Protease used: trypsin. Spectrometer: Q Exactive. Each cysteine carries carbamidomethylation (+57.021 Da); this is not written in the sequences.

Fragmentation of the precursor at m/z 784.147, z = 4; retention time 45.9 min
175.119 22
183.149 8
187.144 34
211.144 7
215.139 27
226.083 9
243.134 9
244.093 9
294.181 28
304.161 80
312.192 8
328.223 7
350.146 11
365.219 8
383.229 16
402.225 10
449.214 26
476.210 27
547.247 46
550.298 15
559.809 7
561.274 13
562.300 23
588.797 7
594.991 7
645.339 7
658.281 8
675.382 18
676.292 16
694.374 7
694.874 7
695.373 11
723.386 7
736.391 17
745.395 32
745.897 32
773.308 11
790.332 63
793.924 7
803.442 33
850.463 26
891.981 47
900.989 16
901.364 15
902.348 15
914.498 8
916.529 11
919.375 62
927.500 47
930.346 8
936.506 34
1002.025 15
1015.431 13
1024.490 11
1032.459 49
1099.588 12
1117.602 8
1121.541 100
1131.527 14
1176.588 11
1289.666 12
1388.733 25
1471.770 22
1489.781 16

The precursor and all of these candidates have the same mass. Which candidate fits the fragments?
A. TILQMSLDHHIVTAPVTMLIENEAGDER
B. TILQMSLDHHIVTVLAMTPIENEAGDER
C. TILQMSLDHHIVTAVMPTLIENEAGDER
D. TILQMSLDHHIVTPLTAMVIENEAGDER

D, i.e. TILQMSLDHHIVTPLTAMVIENEAGDER. The b and y ion matches total 18 for A, 18 for B, 18 for C and 24 for D.

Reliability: 99%
Fragment ions:
304.161,y2
790.332,y7
919.375,y8
1032.459,y9
927.500,b17-H2O²⁺
891.981,b16-H2O²⁺
547.247,y5
936.506,b17²⁺
187.144,a2
745.897,b13²⁺ M+1
745.395,b13²⁺
294.181,internal TPL-H2O
476.210,y4
215.139,b2
850.463,b15²⁺
1388.733,b12
175.119,y1
1471.770,b13-H2O
736.391,b13-H2O²⁺
900.989,b16²⁺
383.229,internal PLTA
676.292,y6
1489.781,b13
1002.025,b18²⁺
901.364,y8-H2O
902.348,y8-NH3
1131.527,y10
1015.431,y9-NH3
1099.588,b20-NH3²⁺
1289.666,b11
695.373,b12²⁺ M+1
1176.588,b10
773.308,y7-NH3
226.083,internal EN-H2O
243.134,internal IE
244.093,internal EN
658.281,y6-H2O
183.149,internal PL-CO
312.192,internal TPL
694.874,b12²⁺
211.144,internal PL
645.339,b11²⁺
328.223,b3
588.797,b10²⁺
793.924,b14²⁺